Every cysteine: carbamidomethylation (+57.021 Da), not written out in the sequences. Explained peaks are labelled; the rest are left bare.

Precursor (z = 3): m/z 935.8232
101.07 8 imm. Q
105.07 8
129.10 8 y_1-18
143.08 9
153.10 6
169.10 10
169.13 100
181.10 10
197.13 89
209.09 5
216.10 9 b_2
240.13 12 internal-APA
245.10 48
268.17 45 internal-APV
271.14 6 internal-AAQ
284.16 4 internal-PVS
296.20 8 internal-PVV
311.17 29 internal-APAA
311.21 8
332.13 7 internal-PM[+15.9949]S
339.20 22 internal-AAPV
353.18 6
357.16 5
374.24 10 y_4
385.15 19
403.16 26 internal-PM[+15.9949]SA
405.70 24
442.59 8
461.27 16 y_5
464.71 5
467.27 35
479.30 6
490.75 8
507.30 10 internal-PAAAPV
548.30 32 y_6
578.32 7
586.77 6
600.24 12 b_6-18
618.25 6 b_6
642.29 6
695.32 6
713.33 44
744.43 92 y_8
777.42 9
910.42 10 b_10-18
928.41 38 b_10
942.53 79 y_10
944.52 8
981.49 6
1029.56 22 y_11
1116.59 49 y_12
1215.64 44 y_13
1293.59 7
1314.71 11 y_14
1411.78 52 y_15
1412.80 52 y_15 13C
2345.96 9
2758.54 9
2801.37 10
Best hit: SQPM[+15.9949]SAPAAAPVAAQPVVSSPTPVSSGGLK (probable, 90%)
Elemental formula: C121H201N33O41S
Calculated monoisotopic mass: 2804.4378 Da
Explained intensity: 57%
Protein: Biotin/lipoyl-binding protein (gcdC, A0A0B7GRN3)
Position in protein: 37-66
Precursor neutral mass: 2804.448 Da

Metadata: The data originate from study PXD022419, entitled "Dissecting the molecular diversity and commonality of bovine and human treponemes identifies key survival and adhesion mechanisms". Recorded for this sample: material: cell pellet. Digested with trypsin. Instrument: Q Exactive.